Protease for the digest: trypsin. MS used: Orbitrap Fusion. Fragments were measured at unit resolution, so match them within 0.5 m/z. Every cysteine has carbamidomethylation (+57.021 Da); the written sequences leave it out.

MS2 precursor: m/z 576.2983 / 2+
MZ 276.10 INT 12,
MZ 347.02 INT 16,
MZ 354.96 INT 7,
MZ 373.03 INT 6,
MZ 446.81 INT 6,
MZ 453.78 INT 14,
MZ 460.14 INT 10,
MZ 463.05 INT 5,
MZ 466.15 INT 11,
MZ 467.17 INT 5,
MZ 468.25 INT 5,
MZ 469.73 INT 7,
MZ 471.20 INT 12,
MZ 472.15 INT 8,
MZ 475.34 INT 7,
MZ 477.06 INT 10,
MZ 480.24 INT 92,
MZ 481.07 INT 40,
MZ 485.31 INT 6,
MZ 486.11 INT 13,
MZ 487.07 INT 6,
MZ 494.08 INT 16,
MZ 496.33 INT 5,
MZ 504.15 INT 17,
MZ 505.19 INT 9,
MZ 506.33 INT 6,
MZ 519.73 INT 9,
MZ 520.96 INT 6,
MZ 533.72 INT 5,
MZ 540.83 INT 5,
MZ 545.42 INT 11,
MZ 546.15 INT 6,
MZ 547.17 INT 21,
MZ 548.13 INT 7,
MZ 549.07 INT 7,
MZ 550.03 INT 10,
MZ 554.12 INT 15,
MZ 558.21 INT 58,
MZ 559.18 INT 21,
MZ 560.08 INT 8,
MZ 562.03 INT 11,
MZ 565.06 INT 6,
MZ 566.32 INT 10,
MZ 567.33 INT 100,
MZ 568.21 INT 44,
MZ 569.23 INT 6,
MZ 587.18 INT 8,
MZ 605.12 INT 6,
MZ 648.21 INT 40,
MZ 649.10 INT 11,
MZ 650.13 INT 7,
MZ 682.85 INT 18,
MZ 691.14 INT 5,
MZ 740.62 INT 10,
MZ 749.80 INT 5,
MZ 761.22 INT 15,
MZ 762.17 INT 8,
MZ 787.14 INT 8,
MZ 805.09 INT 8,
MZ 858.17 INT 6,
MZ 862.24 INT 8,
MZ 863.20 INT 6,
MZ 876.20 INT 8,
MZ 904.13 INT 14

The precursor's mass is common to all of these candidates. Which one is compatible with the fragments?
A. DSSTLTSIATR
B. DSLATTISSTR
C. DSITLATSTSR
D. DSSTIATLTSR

Candidate A. Count of matched b and y ions: 12 for A, 3 for B, 2 for C and 5 for D.

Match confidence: very strong
Assignments: 276.10 y2, 347.02 y3, 373.03 b4-H2O, 460.14 y4, 486.11 b5-H2O, 487.07 b5-H2O isotope, 504.15 b5, 547.17 y5, 548.13 y5 isotope, 567.33 precursor-H2O++, 587.18 b6-H2O, 605.12 b6, 648.21 y6, 649.10 y6 isotope, 761.22 y7, 762.17 y7 isotope, 787.14 b8-H2O, 858.17 b9-H2O, 862.24 y8, 876.20 b9